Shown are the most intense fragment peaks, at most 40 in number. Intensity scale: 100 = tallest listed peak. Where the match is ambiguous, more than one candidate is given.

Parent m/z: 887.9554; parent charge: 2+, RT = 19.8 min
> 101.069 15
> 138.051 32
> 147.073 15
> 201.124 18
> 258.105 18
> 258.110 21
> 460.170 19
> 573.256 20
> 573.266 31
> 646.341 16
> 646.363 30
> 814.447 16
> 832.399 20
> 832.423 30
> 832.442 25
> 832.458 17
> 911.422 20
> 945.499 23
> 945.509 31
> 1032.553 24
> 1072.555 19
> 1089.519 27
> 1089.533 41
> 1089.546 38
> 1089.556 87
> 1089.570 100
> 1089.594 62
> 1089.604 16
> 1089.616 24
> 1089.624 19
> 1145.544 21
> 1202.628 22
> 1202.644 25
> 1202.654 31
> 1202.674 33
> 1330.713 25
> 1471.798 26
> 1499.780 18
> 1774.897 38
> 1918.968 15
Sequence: ISDEQLGSIADRTIQE
Reliability: almost certain
PTMs: none; Molecular formula: C73H123N21O30; Monoisotopic mass: 1773.8745 Da; Mass error: +12.3 ppm; Intensity explained: 38%; Cleavages seen: 9 of 15; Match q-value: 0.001; From protein: Calcineurin B homologous protein 1 (CHP1, Q99653); Position in protein: 147-162; Species: Homo sapiens; Measured neutral mass: 1773.896 Da; Order not shown by the fragments: I1-S2, D3-E4, A10-D11, R12-I14, Q15-E16
Assignments:
  101.069 imm Q
  201.124 b2
  258.110 y2-H2O
  460.170 int. SDEQ
  573.256 b5
  646.341 y5
  832.423 y7
  945.499 y8
  1032.553 y9
  1072.555 y10-NH3
  1089.556 y10
  1202.644 y11
  1330.713 y12
  1471.798 a14
  1499.780 b14
  1774.897 parent

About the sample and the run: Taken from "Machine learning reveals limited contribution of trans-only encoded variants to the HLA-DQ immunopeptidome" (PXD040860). The biological material was derived from Homo sapiens. Conditions of this sample: run type: fraction series; strain: IHW09060; material: HLA-homozygous B lymphoblastoid cells; medium: RPMI with 15% fetal bovine serum and sodium pyruvate; extract: HLA-DQ-bound peptides (SPVL3 antibody affinity eluate); fraction: RP-HPLC fraction 21. Data were acquired on peptides that had not been treated with a protease. Mass spectrometer used: TripleTOF 5600.